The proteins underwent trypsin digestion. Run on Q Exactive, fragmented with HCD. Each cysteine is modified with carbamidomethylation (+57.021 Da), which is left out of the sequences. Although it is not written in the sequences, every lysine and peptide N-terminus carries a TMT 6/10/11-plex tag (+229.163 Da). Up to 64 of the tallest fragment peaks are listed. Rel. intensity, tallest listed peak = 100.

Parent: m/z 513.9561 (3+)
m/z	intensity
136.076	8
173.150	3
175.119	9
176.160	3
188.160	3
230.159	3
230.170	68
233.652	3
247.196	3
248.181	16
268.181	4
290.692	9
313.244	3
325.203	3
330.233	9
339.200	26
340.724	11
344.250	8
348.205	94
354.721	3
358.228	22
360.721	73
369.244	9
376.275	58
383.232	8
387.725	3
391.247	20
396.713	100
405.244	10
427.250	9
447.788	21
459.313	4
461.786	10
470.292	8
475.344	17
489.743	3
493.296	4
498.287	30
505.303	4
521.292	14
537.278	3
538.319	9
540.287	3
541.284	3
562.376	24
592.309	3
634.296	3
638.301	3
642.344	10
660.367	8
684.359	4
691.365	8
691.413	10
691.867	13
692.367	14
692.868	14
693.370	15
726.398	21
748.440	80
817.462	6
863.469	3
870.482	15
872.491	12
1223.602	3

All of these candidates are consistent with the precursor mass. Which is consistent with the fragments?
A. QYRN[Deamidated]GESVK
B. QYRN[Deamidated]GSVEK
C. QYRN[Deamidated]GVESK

QYRN[Deamidated]GESVK, listed as A.

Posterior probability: 0.99
Fragment assignments: 376.275 -> y1 | 475.344 -> y2 | 562.376 -> y3 | 691.413 -> y4 | 748.440 -> y5 | 863.469 -> y6 | 358.228 -> b1 | 521.292 -> b2 | 339.200 -> b3^2 | 396.713 -> b4^2 | 489.743 -> b6^2 | 660.367 -> b3-17 | 330.233 -> a1 | 493.296 -> a2 | 136.076 -> imm. Y | 230.170 -> cleaved tag